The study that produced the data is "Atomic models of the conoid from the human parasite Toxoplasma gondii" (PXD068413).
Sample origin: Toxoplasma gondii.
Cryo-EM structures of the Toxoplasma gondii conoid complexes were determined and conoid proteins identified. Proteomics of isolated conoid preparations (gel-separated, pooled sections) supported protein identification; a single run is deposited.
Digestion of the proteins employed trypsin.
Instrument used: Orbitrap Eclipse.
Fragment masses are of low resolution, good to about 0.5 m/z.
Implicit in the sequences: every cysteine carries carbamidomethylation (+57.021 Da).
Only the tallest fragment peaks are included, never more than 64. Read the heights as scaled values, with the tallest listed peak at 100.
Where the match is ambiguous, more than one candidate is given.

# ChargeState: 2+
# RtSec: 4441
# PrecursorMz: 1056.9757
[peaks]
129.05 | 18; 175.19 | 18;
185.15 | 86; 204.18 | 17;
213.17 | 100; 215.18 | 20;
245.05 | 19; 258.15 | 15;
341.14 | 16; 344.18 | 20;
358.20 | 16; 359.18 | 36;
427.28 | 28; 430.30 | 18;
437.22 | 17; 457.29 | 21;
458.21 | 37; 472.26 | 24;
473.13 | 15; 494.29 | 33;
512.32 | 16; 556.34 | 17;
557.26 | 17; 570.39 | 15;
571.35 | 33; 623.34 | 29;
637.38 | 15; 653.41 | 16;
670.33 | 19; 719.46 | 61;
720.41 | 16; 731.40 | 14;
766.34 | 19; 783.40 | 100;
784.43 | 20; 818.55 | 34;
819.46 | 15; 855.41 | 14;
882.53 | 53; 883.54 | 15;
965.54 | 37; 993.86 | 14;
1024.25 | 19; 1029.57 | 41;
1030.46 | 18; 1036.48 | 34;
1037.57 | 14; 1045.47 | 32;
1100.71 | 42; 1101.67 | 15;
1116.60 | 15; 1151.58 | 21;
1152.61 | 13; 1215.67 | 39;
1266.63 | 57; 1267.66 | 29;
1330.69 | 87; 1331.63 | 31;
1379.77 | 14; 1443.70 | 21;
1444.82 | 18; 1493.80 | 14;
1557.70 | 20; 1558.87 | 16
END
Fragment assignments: 494.29 -> y4, 623.34 -> y5, 783.40 -> y6, 882.53 -> y7, 1029.57 -> y8, 1100.71 -> y9, 1215.67 -> y10, 1443.70 -> y12, 1557.70 -> y13, 213.17 -> b2, 427.28 -> b4, 556.34 -> b5, 670.33 -> b6, 129.05 -> y1-H2O, 258.15 -> y2-H2O, 653.41 -> b6-NH3, 185.15 -> a2, 766.34 -> b7-NH3 or y6-NH3, 1330.69 -> y11 or b12, 784.43 -> y6 isotope, 883.54 -> y7 isotope, 1030.46 -> y8 isotope, 1101.67 -> y9 isotope, 1444.82 -> y12 isotope, 1558.87 -> y13 isotope
Call: IVVDENIDDAFVCEM(ox)AEK
Confidence in the match: firm
Chemical formula: C89H141N21O34S2
Precursor mass error: -1.1 ppm
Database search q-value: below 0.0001
Species: Toxoplasma gondii
Neutral mass: 2111.937 Da
Residues the ladder does not order: I1-V2, V3-D4, I7-D8, M15-K18